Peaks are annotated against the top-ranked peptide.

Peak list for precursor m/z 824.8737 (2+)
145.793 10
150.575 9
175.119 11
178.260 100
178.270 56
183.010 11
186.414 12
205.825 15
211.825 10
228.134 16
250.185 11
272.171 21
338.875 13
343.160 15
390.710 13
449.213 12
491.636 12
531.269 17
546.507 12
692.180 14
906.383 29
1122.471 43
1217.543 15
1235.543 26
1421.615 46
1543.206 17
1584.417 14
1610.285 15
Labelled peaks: 175.119 = y1+, 228.134 = b2+, 272.171 = y2+, 531.269 = y5+, 906.383 = y8+, 1122.471 = y10+, 1217.543 = y11-H2O+, 1235.543 = y11+, 1421.615 = y13+
Leading candidate: VQGELSESNC[Propionamide]GAMPR
Estimated confidence: 0.70
Competing matches: another sequence or form, probability 0.30

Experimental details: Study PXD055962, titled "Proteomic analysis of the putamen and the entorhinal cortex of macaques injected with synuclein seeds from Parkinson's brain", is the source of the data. Conditions of this sample: organism: Papio (baboon). Protein cleavage by trypsin. Recorded with HCD fragmentation (instrument: Orbitrap Fusion Lumos).